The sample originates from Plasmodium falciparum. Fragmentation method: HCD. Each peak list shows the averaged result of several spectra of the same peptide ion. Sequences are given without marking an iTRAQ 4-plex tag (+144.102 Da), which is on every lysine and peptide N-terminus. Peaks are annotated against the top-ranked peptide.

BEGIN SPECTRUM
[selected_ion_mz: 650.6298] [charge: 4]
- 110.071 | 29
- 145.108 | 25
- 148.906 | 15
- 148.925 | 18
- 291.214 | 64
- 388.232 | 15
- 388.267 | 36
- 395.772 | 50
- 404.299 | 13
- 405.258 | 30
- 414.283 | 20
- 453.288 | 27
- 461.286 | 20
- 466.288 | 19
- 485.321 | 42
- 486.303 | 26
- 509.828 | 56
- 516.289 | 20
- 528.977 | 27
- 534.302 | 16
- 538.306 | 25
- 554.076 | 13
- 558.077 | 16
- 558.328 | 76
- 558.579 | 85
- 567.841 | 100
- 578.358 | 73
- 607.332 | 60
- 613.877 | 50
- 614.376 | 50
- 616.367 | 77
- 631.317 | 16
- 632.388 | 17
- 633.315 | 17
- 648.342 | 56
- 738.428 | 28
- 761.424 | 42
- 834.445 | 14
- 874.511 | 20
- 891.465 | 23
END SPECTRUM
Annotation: [(291.214, "y1 +K"), (405.258, "y2 +N"), (534.302, "y3 +E"), (648.342, "y4 +N"), (761.424, "y5 +I"), (874.511, "y6 +I"), (486.303, "b3 +ILD"), (461.286, "b5++ +KY"), (567.841, "b7++ +VN"), (616.367, "b8++ +P"), (738.428, "b10++ +PF"), (538.306, "b11+++ +H"), (388.232, "y2-NH3"), (516.289, "y3-H2O"), (631.317, "y4-NH3"), (110.071, "imm. H"), (145.108, "cleaved tag")]
Call: ILDKYVNPPFHLIINENK 0.99
Formula: C114[13C]9H195N28[15N]3O30; Calculated monoisotopic mass: 2598.4899 Da; Residues whose order the peaks leave open: I1-D3, K4-Y5, V6-N7, P9-F10